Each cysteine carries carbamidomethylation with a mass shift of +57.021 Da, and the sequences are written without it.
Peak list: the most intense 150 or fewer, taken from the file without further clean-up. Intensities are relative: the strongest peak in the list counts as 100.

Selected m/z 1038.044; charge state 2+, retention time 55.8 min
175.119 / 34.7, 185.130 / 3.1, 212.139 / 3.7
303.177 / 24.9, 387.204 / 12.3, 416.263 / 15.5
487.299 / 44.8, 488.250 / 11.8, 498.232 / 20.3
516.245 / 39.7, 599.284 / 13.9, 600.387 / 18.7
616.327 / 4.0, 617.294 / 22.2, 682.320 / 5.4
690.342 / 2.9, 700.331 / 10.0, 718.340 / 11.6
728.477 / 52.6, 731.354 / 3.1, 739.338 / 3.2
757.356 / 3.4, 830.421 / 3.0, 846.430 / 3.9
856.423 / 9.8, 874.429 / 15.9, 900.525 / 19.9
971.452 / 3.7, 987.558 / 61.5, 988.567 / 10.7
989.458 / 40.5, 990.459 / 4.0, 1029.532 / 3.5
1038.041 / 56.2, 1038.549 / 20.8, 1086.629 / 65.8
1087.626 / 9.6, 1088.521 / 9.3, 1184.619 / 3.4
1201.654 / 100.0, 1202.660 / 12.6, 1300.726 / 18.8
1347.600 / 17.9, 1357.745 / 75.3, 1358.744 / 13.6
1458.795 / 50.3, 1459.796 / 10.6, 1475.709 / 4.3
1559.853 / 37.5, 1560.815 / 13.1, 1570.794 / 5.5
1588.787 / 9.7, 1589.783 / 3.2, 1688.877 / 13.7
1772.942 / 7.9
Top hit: [Gln->pyro-Glu]-QFKETTGVDVSGDKIALQR (99%)
Modifications: cyclisation to pyroglutamate on the N-terminus
Theoretical neutral mass: 2074.0695 Da
Stretches of unproven order: Q1-K3, G12-D13
Peak assignments: 175.12 [y1], 185.13 [internal IA], 303.18 [y2], 387.20 [b3], 416.26 [y3], 487.30 [y4], 488.25 [a4], 498.23 [b4-H2O], 516.25 [b4], 599.28 [b5-H2O], 600.39 [y5], 617.29 [b5], 690.34 [a6], 700.33 [b6-H2O], 718.34 [b6], 728.48 [y6], 757.36 [b7-H2O], 830.42 [b16++], 846.43 [a8], 856.42 [b8-H2O], 874.43 [b8], 900.53 [y8], 971.45 [b9-H2O], 987.56 [y9], 988.57 [y9 13C], 989.46 [b9], 990.46 [b9 13C], 1029.53 [p-NH3++], 1038.04 [p++], 1038.55 [p++ 13C], 1086.63 [y10], 1087.63 [y10 13C], 1088.52 [b10], 1184.62 [y11-NH3], 1201.65 [y11], 1202.66 [y11 13C], 1300.73 [y12], 1347.60 [b13], 1357.75 [y13], 1358.74 [y13 13C], 1458.80 [y14], 1459.80 [y14 13C], 1475.71 [b14], 1559.85 [y15], 1570.79 [b15-H2O], 1588.79 [b15], 1589.78 [b15 13C], 1688.88 [y16]

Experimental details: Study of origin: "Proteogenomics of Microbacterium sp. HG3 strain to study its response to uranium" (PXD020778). The analysed material came from Microbacterium sp. Sample conditions: strain: HG3. The peptides result from digestion with trypsin. Run on Q Exactive HF.